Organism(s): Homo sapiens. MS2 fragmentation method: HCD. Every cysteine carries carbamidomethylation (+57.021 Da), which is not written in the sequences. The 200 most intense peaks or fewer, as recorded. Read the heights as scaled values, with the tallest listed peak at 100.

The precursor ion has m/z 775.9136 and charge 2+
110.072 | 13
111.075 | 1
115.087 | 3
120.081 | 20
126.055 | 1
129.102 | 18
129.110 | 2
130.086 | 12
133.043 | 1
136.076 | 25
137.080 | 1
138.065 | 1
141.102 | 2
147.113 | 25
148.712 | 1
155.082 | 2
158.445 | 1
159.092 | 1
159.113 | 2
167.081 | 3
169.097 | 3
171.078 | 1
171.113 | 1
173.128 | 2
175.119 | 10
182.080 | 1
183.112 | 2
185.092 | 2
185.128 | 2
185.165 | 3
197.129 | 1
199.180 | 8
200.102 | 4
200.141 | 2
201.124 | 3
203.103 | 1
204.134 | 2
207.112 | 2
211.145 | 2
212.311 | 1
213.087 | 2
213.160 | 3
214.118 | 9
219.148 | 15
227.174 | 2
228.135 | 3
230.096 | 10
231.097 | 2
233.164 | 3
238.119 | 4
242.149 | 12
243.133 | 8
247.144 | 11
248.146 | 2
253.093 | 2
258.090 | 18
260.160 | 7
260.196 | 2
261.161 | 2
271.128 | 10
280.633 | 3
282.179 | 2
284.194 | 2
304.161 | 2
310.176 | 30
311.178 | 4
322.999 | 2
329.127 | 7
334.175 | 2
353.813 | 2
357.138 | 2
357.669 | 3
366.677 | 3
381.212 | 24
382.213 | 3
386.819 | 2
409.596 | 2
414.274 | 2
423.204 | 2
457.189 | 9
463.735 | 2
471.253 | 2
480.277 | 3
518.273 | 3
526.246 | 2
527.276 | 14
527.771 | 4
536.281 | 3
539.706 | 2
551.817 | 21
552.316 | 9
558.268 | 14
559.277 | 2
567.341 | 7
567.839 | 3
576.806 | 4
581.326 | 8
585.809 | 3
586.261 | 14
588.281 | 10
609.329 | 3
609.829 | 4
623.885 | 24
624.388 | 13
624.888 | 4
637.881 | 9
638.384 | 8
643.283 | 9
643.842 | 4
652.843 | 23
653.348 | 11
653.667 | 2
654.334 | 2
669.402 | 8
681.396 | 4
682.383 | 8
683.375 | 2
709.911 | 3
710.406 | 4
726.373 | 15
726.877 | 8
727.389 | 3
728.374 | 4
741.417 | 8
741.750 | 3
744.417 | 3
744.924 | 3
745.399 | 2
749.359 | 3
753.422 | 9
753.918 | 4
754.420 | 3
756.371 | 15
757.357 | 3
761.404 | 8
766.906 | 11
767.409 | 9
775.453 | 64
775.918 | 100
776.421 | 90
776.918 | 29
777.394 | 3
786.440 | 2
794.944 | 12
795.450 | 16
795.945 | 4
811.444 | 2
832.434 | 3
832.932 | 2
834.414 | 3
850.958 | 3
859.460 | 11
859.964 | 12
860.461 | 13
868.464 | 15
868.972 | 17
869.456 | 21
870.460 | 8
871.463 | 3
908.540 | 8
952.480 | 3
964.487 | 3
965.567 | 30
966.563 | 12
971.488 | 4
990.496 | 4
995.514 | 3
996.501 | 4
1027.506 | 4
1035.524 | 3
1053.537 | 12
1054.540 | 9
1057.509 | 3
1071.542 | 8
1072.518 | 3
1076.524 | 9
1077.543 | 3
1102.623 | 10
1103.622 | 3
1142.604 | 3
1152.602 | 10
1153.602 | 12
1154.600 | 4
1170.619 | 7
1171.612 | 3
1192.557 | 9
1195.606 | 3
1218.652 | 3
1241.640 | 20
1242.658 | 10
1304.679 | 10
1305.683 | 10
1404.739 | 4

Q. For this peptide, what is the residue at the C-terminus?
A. Residue: lysine (K).

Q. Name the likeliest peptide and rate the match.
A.
1. VFSDHGLLTTVAYK 0.99

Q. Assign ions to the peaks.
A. imm H (110.072), imm H M+1 (111.075), imm F (120.081), y1-H2O (129.102), y1-NH3 (130.086), imm Y (136.076), imm Y M+1 (137.080), y1 (147.113), int. GL (171.113), int. TV-CO (173.128), int. TV-H2O (183.112), int. TT-H2O (185.092), int. LL-CO (199.180), int. TV (201.124), int. TT (203.103), a2 (219.148), int. LL (227.174), b2 (247.144), b2 M+1 (248.146), int. DH (253.093), y2 (310.176), y2 M+1 (311.178), b3 (334.175), y3 (381.212), y3 M+1 (382.213), y4 (480.277), b10-H2O²⁺ (527.276), b10²⁺ (536.281), y10²⁺ (551.817), y10²⁺ M+1 (552.316), a5 (558.268), b11-H2O²⁺ (576.806), y5 (581.326), b11²⁺ (585.809), b5 (586.261), y11²⁺ (609.329), y11²⁺ M+1 (609.829), b6 (643.283), y12-H2O²⁺ (643.842), y12²⁺ (652.843), y12²⁺ M+1 (653.348), y6 (682.383), y13²⁺ (726.373), y13²⁺ M+1 (726.877), a7 (728.374), b7 (756.371), prec-H2O²⁺ (766.906), prec-H2O²⁺ M+1 (767.409), prec²⁺ (775.918), prec²⁺ M+1 (776.421), prec²⁺ M+2 (776.918), y7 (795.450), b8 (869.456), b8 M+1 (870.460), b8 M+2 (871.463), y8 (908.540), b9-H2O (952.480), y9 (965.567), y9 M+1 (966.563), b10-H2O (1053.537), b10-H2O M+1 (1054.540), b10 (1071.542), y10 (1102.623), y10 M+1 (1103.622), b11-H2O (1152.602), b11-H2O M+1 (1153.602), b11-H2O M+2 (1154.600), b11 (1170.619), b11 M+1 (1171.612), b12 (1241.640), y12 (1304.679), y12 M+1 (1305.683), b13 (1404.739)

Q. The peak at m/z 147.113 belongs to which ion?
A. Peak at m/z 147.113, assigned y1: the last residue (K), charge 1+.

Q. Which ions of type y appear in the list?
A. y1, y2, y3, y4, y5, y6, y7, y8, y9, y10, y11, y12 and y13.

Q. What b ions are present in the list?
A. b2, b3, b5, b6, b7, b8, b10, b11, b12 and b13.

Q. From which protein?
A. Glycerol kinase 3 (GK3, Q14409), residues 294 to 307 (not unique: other genes encoding it, 1).